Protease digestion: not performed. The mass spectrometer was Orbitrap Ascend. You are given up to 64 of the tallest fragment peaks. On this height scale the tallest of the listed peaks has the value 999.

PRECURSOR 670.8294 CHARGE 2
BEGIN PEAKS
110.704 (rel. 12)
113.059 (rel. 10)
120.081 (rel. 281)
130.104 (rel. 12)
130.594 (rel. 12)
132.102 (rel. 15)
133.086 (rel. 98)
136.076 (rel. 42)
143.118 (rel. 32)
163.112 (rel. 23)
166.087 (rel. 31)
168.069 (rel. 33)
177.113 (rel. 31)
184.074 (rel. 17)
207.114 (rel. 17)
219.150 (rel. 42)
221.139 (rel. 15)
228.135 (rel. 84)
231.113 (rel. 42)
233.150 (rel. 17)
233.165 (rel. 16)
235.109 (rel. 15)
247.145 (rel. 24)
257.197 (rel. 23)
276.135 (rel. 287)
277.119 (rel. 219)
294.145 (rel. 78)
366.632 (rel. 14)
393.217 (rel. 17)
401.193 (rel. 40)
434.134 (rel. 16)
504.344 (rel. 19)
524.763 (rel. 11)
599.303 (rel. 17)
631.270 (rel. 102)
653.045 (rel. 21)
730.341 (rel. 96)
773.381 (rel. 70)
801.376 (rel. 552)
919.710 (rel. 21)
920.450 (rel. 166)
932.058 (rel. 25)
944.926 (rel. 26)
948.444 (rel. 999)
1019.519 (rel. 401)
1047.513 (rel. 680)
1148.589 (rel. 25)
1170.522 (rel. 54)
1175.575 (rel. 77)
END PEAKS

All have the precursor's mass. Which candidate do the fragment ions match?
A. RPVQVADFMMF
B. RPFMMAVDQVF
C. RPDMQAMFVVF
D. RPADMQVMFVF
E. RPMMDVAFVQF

E, sequence RPMMDVAFVQF. The b and y ion matches total 2 for A, 4 for B, 2 for C, 2 for D and 10 for E.

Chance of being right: 0.99
Peak labels: {"120.081": "Imm-F", "166.087": "y_1", "219.150": "int. FV-CO", "228.135": "int. VQ", "247.145": "int. FV", "276.135": "y_2-H2O", "277.119": "y_2-NH3", "294.145": "y_2", "393.217": "y_3", "401.193": "b_7^2", "631.270": "b_5", "730.341": "b_6", "773.381": "a_7", "801.376": "b_7", "920.450": "a_8", "948.444": "b_8", "1019.519": "a_9", "1047.513": "b_9", "1175.575": "b_10"}